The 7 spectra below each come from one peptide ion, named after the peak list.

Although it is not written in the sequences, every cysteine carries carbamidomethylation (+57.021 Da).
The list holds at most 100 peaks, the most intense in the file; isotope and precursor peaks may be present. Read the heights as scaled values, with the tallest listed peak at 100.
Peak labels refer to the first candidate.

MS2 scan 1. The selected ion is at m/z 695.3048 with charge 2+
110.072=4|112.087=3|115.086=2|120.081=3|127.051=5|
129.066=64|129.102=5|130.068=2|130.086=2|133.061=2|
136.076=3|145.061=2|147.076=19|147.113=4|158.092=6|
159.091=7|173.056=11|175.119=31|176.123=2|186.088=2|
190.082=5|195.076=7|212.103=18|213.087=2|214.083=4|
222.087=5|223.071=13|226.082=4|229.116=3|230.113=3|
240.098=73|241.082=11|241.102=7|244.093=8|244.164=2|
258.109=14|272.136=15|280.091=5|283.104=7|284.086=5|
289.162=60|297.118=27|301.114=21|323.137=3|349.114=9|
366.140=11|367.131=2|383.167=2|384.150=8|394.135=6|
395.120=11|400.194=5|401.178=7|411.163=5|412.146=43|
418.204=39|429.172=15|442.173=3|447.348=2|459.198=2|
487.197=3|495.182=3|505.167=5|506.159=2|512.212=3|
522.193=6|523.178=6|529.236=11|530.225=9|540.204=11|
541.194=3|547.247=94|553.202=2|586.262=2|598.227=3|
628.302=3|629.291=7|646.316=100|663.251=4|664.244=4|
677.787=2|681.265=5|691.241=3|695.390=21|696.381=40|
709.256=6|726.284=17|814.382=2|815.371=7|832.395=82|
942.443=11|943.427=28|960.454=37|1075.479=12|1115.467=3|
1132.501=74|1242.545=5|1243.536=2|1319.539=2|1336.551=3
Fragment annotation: 175.119 = y1, 289.162 = y2, 418.204 = y3, 547.247 = y4, 646.316 = y5, 832.395 = y6, 960.454 = y7, 1075.479 = y8, 1132.501 = y9, 258.109 = b2, 158.092 = y1-17, 272.136 = y2-17, 400.194 = y3-18, 401.178 = y3-17, 529.236 = y4-18, 530.225 = y4-17, 628.302 = y5-18, 629.291 = y5-17, 814.382 = y6-18, 815.371 = y6-17, 942.443 = y7-18, 943.427 = y7-17, 1115.467 = y9-17, 1242.545 = y10-18, 240.098 = b2-18, 241.082 = b2-17, 297.118 = b3-18, 412.146 = b4-18, 540.204 = b5-18, 541.194 = b5-17, 726.284 = b6-18, 230.113 = a2, 145.061 = GD-28 internal, 173.056 = GD internal, 186.088 = QG internal, 244.093 = DQ internal, 301.114 = QGD internal, 429.172 = QGDQ internal, 487.197 = GDQW internal, 112.087 = imm. R-17, 159.091 = imm. W, 176.123 = y1 isotope, 241.102 = b2-18 isotope
Top candidate: EQGDQWVEENR
Probability correct: 0.99
Modified residues: none
Molecular formula: C57H84N18O23
Theoretical neutral mass: 1388.5957 Da
Species: Spodoptera frugiperda

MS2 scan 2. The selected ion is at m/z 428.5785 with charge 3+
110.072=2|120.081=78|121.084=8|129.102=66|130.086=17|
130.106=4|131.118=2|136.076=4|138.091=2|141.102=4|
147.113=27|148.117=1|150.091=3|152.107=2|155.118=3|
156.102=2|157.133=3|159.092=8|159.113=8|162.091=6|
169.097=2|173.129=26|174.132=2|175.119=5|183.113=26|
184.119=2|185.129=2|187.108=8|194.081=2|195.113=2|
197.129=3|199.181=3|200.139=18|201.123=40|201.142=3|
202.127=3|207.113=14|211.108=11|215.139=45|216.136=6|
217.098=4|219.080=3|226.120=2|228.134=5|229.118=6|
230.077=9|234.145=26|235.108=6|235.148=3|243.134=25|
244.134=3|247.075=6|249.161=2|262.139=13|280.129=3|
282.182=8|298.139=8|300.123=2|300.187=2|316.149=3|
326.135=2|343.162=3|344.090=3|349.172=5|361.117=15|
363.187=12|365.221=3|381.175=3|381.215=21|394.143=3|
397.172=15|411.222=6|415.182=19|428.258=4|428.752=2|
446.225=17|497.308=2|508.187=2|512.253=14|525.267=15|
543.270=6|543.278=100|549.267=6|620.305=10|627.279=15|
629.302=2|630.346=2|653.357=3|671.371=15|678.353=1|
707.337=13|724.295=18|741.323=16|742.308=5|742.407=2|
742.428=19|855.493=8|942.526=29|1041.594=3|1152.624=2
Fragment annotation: 147.113 = y1, 262.139 = y2, 349.172 = y3, 446.225 = y4, 543.278 = y5, 671.371 = y6, 742.407 = y7, 855.493 = y8, 942.526 = y9, 1041.594 = y10, 243.134 = b2, 129.102 = y1-18, 130.086 = y1-17, 525.267 = y5-18, 653.357 = y6-18, 1152.624 = y11-18, 411.222 = b4-18, 215.139 = a2, 298.139 = EVS-18 internal, 316.149 = EVS internal, 397.172 = PPSD internal, 130.106 = y1-18 isotope, 148.117 = y1 isotope, 244.134 = b2 isotope
Top candidate: LEVSLAKPPSDK
Probability correct: 0.99
Modified residues: none
Molecular formula: C57H98N14O19
Theoretical neutral mass: 1282.7133 Da

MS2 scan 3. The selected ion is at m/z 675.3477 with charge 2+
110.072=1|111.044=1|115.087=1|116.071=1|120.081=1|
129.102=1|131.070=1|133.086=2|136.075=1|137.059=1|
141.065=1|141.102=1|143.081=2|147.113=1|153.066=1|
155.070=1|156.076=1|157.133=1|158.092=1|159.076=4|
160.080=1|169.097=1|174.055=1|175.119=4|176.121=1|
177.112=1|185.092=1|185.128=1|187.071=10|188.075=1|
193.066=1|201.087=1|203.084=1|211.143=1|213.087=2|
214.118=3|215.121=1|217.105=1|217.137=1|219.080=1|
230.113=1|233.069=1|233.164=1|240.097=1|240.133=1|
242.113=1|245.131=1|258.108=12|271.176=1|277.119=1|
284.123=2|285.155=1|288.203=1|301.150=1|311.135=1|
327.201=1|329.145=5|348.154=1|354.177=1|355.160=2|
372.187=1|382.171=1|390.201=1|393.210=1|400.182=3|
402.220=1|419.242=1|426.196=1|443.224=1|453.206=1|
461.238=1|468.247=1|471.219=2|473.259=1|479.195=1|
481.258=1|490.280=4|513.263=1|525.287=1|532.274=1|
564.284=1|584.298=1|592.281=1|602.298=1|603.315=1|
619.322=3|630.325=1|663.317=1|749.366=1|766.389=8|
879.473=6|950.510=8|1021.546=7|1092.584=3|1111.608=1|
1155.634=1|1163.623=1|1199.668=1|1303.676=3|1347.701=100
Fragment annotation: 175.119 = y1, 288.203 = y2, 419.242 = y3, 490.280 = y4, 619.322 = y5, 766.389 = y6, 879.473 = y7, 950.510 = y8, 1021.546 = y9, 1092.584 = y10, 1163.623 = y11, 187.071 = b2, 258.108 = b3, 329.145 = b4, 400.182 = b5, 471.219 = b6, 584.298 = b7, 158.092 = y1-17, 271.176 = y2-17, 402.220 = y3-17, 602.298 = y5-17, 749.366 = y6-17, 240.097 = b3-18, 311.135 = b4-18, 382.171 = b5-18, 453.206 = b6-18, 159.076 = a2, 230.113 = a3, 301.150 = a4, 372.187 = a5, 443.224 = a6, 214.118 = AAA internal, 285.155 = AAAA internal, 327.201 = AAAL internal, 348.154 = FEA internal, 390.201 = LFE internal, 461.238 = ALFE internal, 479.195 = FEAM internal, 120.081 = imm. F, 160.080 = a2 isotope, 176.121 = y1 isotope, 188.075 = b2 isotope, 215.121 = AAA internal isotope
Top candidate: DAAAAALFEAMLR
Probability correct: 0.99
Modified residues: none
Molecular formula: C59H96N16O18S
Theoretical neutral mass: 1348.6809 Da
Species: Spodoptera frugiperda

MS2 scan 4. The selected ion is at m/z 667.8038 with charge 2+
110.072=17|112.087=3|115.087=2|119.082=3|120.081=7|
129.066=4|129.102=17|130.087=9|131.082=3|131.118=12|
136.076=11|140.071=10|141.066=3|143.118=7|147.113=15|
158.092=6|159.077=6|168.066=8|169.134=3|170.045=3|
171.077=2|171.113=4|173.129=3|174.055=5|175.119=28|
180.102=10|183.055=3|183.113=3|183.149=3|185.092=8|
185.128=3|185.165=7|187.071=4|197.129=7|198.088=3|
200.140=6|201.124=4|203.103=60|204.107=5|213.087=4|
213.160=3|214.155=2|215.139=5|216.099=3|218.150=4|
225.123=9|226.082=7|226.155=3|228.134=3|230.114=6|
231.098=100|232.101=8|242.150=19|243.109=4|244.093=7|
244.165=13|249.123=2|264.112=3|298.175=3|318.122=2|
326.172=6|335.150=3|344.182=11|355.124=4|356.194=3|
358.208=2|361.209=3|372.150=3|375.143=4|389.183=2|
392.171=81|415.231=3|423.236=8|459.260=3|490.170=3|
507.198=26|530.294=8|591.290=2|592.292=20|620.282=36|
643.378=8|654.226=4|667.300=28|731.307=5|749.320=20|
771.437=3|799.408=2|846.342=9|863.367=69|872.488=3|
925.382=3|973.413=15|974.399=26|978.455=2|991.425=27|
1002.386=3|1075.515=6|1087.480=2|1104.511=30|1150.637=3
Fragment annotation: 175.119 = y1, 335.150 = y2, 392.171 = y3, 507.198 = y4, 620.282 = y5, 749.320 = y6, 863.367 = y7, 991.425 = y8, 1104.511 = y9, 231.098 = b2, 344.182 = b3, 158.092 = y1-17, 318.122 = y2-17, 375.143 = y3-17, 490.170 = y4-17, 731.307 = y6-18, 846.342 = y7-17, 973.413 = y8-18, 974.399 = y8-17, 1087.480 = y9-17, 213.087 = b2-18, 326.172 = b3-18, 203.103 = a2, 214.155 = LQ-28 internal, 216.099 = NE-28 internal, 226.082 = NE-18 internal, 242.150 = LQ internal, 243.109 = QN internal, 244.093 = NE internal, 356.194 = LQN internal, 372.150 = QNE internal, 112.087 = imm. R-17, 204.107 = a2 isotope, 232.101 = b2 isotope
Top candidate: TELQNELDGCR
Probability correct: 0.99
Modified residues: only the fixed ones
Molecular formula: C52H87N17O22S
Theoretical neutral mass: 1333.5932 Da

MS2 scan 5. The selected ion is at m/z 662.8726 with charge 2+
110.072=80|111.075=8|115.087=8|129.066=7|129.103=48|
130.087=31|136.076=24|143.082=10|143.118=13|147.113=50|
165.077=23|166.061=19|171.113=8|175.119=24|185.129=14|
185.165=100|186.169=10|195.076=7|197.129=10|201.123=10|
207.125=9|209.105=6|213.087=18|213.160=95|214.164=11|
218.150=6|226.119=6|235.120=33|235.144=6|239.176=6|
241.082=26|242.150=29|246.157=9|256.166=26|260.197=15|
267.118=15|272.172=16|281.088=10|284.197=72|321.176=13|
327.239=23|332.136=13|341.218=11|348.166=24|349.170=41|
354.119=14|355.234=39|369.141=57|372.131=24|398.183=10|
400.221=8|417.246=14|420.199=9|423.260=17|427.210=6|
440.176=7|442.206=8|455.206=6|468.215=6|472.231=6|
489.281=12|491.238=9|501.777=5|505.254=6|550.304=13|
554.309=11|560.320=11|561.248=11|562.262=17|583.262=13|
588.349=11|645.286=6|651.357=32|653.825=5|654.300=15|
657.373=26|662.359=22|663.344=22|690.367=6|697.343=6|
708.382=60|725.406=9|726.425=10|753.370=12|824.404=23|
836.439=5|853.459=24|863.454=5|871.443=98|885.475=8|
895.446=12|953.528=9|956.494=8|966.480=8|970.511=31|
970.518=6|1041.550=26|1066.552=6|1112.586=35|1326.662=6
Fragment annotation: 147.113 = y1, 218.150 = y2, 417.246 = y4, 554.309 = y5, 651.357 = y6, 708.382 = y7, 871.443 = y8, 970.511 = y9, 1041.550 = y10, 1112.586 = y11, 213.160 = b2, 284.197 = b3, 355.234 = b4, 129.103 = y1-18, 130.087 = y1-17, 201.123 = y2-17, 400.221 = y4-17, 185.165 = a2, 327.239 = a4, 115.087 = AA-28 internal, 143.082 = AA internal, 143.118 = AV-28 internal, 171.113 = AV internal, 185.129 = LA internal, 207.125 = PH-28 internal, 235.120 = PH internal, 242.150 = AAV internal, 256.166 = LAA internal, 420.199 = GPHQ internal, 455.206 = YGPH internal, 505.254 = PHQAA internal, 110.072 = imm. H, 136.076 = imm. Y, 111.075 = imm. H isotope, 186.169 = a2 isotope, 214.164 = b2 isotope
Top candidate: VLAAVYGPHQAAK
Probability correct: 0.99
Modified residues: none
Molecular formula: C61H97N17O16
Theoretical neutral mass: 1323.7299 Da
Species: Spodoptera frugiperda

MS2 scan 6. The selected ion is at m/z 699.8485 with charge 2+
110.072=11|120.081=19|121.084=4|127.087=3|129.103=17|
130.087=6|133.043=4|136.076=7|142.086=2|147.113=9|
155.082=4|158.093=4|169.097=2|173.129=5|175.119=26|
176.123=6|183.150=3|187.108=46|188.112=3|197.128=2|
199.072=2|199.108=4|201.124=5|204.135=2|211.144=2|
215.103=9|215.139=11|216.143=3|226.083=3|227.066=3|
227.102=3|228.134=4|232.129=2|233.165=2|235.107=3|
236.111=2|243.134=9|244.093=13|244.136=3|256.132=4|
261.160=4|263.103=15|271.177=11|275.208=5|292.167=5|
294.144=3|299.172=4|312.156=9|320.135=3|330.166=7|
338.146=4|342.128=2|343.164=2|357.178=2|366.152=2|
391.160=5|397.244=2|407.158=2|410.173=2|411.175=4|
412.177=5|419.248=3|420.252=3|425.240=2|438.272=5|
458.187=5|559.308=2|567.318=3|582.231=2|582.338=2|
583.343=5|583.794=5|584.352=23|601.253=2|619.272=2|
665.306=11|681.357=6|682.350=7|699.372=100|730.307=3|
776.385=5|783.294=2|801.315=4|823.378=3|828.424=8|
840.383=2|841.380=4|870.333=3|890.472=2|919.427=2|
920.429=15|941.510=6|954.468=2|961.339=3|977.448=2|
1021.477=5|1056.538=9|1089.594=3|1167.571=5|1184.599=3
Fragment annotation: 147.113 = y1, 275.208 = y2, 438.272 = y3, 567.318 = y4, 681.357 = y5, 828.424 = y6, 941.510 = y7, 1056.538 = y8, 1184.599 = y9, 215.103 = b2, 343.164 = b3, 458.187 = b4, 129.103 = y1-18, 130.087 = y1-17, 1167.571 = y9-17, 583.794 = y9-18^2, 187.108 = a2, 357.178 = QDL internal, 391.160 = FNE internal, 407.158 = NEY internal, 120.081 = imm. F, 136.076 = imm. Y, 121.084 = imm. F isotope, 188.112 = a2 isotope
Top candidate: DVQDLFNEYKK
Probability correct: 0.99
Modified residues: none
Molecular formula: C63H95N15O21
Theoretical neutral mass: 1397.6827 Da

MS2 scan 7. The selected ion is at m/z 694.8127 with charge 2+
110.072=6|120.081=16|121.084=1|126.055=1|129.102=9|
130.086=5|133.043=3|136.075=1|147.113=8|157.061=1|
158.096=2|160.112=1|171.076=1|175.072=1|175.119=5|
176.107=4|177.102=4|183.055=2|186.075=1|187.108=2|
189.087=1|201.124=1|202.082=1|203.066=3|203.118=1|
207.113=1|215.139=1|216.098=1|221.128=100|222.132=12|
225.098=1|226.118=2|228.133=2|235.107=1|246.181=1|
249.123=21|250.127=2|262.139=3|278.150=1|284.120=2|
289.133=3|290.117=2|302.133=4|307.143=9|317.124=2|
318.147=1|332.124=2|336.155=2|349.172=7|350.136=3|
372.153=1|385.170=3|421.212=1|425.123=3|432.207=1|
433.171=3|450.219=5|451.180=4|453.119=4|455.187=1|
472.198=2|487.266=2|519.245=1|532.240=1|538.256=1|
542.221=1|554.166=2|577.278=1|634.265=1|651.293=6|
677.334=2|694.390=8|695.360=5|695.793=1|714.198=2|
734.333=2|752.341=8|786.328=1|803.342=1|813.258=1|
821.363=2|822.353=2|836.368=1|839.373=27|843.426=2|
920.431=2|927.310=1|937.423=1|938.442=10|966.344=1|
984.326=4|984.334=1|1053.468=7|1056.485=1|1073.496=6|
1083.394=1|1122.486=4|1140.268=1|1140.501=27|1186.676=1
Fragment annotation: 147.113 = y1, 262.139 = y2, 349.172 = y3, 450.219 = y4, 651.293 = y6, 752.341 = y7, 839.373 = y8, 938.442 = y9, 1053.468 = y10, 1140.501 = y11, 249.123 = b2, 336.155 = b3, 451.180 = b4, 129.102 = y1-18, 130.086 = y1-17, 432.207 = y4-18, 519.245 = y5-18, 634.265 = y6-17, 734.333 = y7-18, 821.363 = y8-18, 822.353 = y8-17, 920.431 = y9-18, 1122.486 = y11-18, 318.147 = b3-18, 433.171 = b4-18, 532.240 = b5-18, 221.128 = a2, 171.076 = ST-18 internal, 175.072 = SD-28 internal, 187.108 = VS internal, 189.087 = ST internal, 202.082 = NS internal, 203.066 = SD internal, 207.113 = FS-28 internal, 216.098 = TN internal, 235.107 = FS internal, 302.133 = SDV internal, 332.124 = FSD-18 internal, 350.136 = FSD internal, 120.081 = imm. F, 121.084 = imm. F isotope, 222.132 = a2 isotope, 250.127 = b2 isotope
Top candidate: TFSDVSTNSTSDK
Probability correct: 0.99
Modified residues: none
Molecular formula: C56H89N15O26
Theoretical neutral mass: 1387.6103 Da

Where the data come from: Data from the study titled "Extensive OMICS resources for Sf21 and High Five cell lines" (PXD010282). Species in the dataset: Spodoptera frugiperda and Trichoplusia ni. The digestion used trypsin. Fragment peaks have been charge-reduced to 1+ wherever their charge could be determined.